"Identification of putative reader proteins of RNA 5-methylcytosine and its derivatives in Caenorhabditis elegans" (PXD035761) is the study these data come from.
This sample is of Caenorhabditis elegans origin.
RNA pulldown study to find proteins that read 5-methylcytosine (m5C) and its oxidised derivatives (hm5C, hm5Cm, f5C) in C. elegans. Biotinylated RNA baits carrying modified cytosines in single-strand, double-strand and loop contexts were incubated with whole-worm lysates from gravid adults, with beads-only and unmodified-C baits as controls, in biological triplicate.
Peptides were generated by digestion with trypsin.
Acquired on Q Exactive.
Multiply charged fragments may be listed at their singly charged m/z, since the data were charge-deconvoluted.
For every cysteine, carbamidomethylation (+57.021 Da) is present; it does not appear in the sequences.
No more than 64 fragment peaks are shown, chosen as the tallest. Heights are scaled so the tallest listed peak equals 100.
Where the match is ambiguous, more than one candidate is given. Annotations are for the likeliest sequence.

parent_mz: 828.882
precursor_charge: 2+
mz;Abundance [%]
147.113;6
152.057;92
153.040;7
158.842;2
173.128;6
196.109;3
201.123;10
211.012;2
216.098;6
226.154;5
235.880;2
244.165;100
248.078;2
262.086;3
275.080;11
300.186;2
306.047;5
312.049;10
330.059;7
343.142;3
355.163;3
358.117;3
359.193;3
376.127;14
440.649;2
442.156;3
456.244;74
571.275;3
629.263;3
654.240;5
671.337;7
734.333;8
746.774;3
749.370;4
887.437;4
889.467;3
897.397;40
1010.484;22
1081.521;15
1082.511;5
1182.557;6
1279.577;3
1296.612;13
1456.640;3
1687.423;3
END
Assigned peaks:
147.113: y1 +K
244.165: y2 +P
359.193: y3 +D
456.244: y4 +P
571.275: y5 +D
734.333: y6 +Y
897.397: y7 +Y
1010.484: y8 +I
1081.521: y9 +A
1182.557: y10 +T
1296.612: y11 +N
1456.640: y12 +C
201.123: b2 +VT
226.154: y2-H2O
1279.577: y11-NH3
343.142: b3-H2O
173.128: a2
216.098: internal NT
262.086: internal TC
275.080: internal CN
358.117: internal TCN-H2O
376.127: internal TCN
Likeliest peptide: VTCNTAIYYDPDPK
ID confidence: 99%
Modifications: only the fixed ones | Formula: C73H109N17O25S | Calculated mass: 1655.7501 Da | Explained intensity: 66% | Protein match: DNA-directed RNA polymerase II subunit RPB1 (ama-1, P16356) | Position in protein: 1163-1176 | Taxon: Caenorhabditis elegans